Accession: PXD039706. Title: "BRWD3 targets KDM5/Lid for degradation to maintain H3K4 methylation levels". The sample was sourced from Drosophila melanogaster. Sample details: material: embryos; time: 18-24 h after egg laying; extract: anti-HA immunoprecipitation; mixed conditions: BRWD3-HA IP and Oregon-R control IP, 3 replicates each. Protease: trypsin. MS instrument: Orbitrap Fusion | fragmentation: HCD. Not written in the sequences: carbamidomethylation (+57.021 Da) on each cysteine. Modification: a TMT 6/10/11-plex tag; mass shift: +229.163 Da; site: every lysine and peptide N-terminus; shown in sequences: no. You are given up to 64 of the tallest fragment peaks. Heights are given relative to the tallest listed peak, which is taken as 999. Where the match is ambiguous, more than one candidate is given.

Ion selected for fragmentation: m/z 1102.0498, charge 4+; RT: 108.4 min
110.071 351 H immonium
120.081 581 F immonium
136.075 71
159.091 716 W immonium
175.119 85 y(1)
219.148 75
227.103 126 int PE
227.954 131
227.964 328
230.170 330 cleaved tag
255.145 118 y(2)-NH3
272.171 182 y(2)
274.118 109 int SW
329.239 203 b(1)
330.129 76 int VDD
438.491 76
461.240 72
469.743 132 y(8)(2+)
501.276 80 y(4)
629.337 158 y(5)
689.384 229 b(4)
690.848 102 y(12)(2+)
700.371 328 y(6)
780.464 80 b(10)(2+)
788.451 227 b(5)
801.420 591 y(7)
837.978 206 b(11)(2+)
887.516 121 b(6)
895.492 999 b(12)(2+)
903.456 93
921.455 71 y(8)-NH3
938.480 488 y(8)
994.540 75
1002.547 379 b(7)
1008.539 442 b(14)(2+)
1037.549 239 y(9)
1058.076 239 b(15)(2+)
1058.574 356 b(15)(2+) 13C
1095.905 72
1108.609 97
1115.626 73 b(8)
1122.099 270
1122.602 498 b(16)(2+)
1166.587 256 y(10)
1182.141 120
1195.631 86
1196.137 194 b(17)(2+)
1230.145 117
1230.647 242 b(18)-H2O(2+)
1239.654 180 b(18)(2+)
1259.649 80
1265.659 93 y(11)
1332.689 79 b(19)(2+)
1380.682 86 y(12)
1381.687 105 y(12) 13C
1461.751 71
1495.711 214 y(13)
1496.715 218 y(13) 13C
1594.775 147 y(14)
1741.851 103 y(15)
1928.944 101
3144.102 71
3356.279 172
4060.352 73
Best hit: VTCVVVDISKDDPEVQ[Deamidated]FSWFVDDVEVHTAQTQPR (prob. 70%); or VTCVVVDISKDDPEVQFSWFVDDVEVHTAQTQPR picked at isotope +1 (prob. 15%)
Deamidation and a 13C precursor both add about 1 Da.
Measured neutral mass: 4404.170 Da